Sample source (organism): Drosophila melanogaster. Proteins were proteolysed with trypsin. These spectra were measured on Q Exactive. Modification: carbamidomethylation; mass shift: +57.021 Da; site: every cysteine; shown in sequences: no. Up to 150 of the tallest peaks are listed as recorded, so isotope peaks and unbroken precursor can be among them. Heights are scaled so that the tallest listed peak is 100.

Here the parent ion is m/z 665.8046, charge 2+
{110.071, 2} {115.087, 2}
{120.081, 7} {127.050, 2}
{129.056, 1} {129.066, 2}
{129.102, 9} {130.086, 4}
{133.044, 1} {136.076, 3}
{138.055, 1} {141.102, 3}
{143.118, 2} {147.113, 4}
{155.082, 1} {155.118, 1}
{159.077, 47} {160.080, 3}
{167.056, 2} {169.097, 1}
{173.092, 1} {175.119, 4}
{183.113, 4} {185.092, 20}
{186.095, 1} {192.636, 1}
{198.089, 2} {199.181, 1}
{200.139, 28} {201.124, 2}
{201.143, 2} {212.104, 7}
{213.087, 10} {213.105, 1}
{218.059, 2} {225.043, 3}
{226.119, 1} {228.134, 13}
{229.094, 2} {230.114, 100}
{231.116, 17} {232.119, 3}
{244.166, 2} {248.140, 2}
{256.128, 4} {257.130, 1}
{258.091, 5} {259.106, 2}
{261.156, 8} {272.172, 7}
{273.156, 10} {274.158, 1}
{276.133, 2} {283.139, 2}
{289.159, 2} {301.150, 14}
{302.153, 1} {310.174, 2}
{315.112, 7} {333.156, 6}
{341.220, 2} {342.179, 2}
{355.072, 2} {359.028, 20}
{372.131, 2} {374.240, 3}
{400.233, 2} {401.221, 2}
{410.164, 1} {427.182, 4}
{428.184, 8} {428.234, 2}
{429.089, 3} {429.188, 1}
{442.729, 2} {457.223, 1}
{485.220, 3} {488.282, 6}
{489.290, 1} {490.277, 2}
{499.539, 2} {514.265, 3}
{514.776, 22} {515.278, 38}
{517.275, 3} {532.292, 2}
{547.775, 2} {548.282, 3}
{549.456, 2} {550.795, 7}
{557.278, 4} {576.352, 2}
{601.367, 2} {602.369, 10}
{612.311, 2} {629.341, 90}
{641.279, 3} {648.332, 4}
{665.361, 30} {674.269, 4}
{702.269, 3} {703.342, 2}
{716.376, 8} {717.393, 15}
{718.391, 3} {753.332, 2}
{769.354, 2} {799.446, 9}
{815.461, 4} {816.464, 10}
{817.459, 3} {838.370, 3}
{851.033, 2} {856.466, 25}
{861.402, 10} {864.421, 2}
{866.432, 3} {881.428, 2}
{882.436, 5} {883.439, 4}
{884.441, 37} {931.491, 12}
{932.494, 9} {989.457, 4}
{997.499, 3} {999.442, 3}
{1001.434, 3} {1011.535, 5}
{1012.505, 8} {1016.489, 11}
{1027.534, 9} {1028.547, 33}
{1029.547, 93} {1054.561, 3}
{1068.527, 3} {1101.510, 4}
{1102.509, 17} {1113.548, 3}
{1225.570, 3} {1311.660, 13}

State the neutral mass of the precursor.
The calculation (m/z − 1.00728) × 2 returns 1329.595 Da.

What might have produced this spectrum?
CGPCGGIPPYPR
Conf.: very strong, 99%

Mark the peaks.
175.12 = y1+ | 272.17 = y2+ | 532.29 = y4+ | 629.34 = y5+ | 799.45 = y7+ | 856.47 = y8+ | 1016.49 = y9+ | 1113.55 = y10+ | 557.28 = y10++ | 218.06 = b2+ | 315.11 = b3+ | 702.27 = b7+ | 612.31 = y5-NH3+ | 133.04 = a1+ | 136.08 = imm(Y)
Probable second peptide in the scan: TGAAPDVDINNIK (2+), giving 147.11 = y1+ | 159.08 = b2+ | 230.11 = b3+ | 301.15 = b4+ | 374.24 = y3+ | 488.28 = y4+ | 601.37 = y5+ | 815.46 = y7+ | 1027.53 = y9+